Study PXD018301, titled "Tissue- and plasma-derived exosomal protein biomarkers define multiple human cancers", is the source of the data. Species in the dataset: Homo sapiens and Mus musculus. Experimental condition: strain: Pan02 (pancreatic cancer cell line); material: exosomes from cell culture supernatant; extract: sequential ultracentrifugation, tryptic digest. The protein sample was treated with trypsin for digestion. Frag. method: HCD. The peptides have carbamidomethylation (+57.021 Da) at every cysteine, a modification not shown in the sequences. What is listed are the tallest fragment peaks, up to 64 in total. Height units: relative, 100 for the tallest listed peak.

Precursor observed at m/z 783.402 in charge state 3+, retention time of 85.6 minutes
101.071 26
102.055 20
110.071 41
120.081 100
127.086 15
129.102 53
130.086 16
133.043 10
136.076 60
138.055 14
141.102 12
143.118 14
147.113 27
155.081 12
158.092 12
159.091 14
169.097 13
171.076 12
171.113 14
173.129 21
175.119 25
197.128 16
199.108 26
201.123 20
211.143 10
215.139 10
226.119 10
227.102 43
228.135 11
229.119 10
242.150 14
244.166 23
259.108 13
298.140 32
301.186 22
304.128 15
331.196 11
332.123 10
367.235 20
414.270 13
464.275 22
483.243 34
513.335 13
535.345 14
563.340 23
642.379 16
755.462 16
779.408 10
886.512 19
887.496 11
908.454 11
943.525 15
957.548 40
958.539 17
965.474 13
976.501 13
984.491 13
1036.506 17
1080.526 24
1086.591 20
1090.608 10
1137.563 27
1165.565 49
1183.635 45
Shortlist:
1. ARVHVSEEGAEPEAMLEVLGPK: 99%
Modified residues: none
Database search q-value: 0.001
From protein: Gelsolin (GSN, Q3SX14)
Protein positions: 205-226
Precursor neutral mass: 2347.184 Da
Peak annotations: 102.06 is immonium E; 110.07 is immonium H; 129.10 is y1-H2O; 130.09 is y1-NH3; 147.11 is y1; 244.17 is y2; 298.14 is internal-AEP; 301.19 is y3; 367.24 is internal-VLGP; 414.27 is y4; 464.28 is b4; 483.24 is b9++; 513.34 is y5; 535.35 is a5; 563.34 is b5; 642.38 is y6; 755.46 is y7; 779.41 is b7; 886.51 is y8; 908.45 is b8; 957.55 is y9; 965.47 is b9; 1036.51 is b10; 1086.59 is y10; 1137.56 is a11; 1165.57 is b11; 1183.64 is y11